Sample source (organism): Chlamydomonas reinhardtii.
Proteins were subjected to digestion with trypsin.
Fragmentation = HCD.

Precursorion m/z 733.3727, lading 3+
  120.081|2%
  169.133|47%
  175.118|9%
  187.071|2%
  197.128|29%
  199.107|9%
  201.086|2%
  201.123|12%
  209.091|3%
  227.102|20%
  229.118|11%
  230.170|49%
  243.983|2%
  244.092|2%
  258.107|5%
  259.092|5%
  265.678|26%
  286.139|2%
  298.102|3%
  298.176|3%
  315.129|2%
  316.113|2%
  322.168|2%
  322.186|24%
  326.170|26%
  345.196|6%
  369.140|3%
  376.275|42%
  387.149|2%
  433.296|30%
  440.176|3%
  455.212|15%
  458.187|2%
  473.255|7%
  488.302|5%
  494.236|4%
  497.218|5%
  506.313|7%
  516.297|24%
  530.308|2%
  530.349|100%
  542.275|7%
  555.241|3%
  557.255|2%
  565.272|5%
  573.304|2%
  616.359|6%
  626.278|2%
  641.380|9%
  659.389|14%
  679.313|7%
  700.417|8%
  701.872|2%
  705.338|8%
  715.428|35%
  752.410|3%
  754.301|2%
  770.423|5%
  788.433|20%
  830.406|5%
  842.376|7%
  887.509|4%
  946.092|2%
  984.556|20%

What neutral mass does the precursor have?
2197.096 Da, found by subtracting 1.00728 from the m/z and multiplying the difference by 3.

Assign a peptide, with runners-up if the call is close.
VEGEAASSSAPEVPVEEPGK[+229.1629]
How sure: 99%

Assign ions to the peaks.
internal VP-CO = 169.133; internal EG = 187.071; internal VP = 197.128; internal PE-CO = 199.107; internal EA = 201.086; a2 = 201.123; internal PE-H2O = 209.091; internal PE = 227.102; b2 = 229.118; whole tag = 230.170; internal GEA = 258.107; internal EE = 259.092; y3^2+ = 265.678; b3 = 286.139; internal EGE-H2O = 298.102; internal EGE = 316.113; internal PEV = 326.170; y1 = 376.275; internal EGEA = 387.149; y2 = 433.296; internal PVEE = 455.212; y3 = 530.349; b6 = 557.255; b7-H2O = 626.278; y4-H2O = 641.380; y4 = 659.389; y5-H2O = 770.423; y5 = 788.433; y6 = 887.509; y7 = 984.556